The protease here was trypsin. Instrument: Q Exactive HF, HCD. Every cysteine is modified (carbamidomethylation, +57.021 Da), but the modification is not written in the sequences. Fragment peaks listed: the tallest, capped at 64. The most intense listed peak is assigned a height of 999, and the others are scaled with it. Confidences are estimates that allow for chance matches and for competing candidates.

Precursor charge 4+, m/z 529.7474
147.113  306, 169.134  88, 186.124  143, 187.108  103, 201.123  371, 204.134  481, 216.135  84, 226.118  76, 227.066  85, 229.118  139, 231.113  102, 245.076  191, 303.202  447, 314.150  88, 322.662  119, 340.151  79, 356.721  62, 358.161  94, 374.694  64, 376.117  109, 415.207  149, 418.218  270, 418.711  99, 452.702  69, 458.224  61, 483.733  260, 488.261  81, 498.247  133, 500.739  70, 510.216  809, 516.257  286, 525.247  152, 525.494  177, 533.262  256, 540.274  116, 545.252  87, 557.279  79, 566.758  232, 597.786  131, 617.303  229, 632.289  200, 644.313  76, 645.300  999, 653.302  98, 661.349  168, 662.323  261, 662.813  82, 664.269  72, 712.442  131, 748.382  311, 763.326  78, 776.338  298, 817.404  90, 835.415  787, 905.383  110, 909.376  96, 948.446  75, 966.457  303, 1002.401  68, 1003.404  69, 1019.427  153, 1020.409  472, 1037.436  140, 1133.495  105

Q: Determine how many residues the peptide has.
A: Number of residues: 18.

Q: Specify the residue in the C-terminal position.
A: Residue: lysine (K).

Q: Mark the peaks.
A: 147.113 is y1 +K | 204.134 is y2 +G | 303.202 is y3 +V | 533.262 is y5 +DD | 661.349 is y6 +K | 748.382 is y7 +S | 374.694 is y7++ | 835.415 is y8 +S | 418.218 is y8++ | 966.457 is y9 +M | 483.733 is y9++ | 540.274 is y10++ +L | 597.786 is y11++ +D | 662.323 is b5 | 1037.436 is b8 +MED | 186.124 is y2-H2O | 187.108 is y2-NH3 | 817.404 is y8-H2O | 948.446 is y9-H2O | 653.302 is y12-H2O++ | 415.207 is b3-NH3 | 516.257 is b4-NH3 | 644.313 is b5-H2O | 645.300 is b5-NH3 | 322.662 is b5-H2O++ | 776.338 is b6-NH3 | 905.383 is b7-NH3 | 452.702 is b7-H2O++ | 1019.427 is b8-H2O | 1020.409 is b8-NH3 | 510.216 is b8-H2O++ | 1133.495 is b9-NH3 | 566.758 is b9-H2O++ | 525.247 is p-H2O++++ | 525.494 is p-NH3++++ | 201.123 is int(DL-CO) | 216.135 is int(SK) | 227.066 is int(ED-H2O) | 229.118 is int(DL) | 245.076 is int(ED) | 340.151 is int(EDL-H2O) | 358.161 is int(EDL) | 376.117 is int(MED) | 458.224 is int(KDDV)

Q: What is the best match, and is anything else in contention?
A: QFRTEMEDLMSSKDDVGK (99%)

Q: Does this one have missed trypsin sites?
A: Cleavage was missed after R3 and K13, for a total of 2.

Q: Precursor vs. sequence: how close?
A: The m/z calculates to 529.7476, so the error is -0.4 ppm.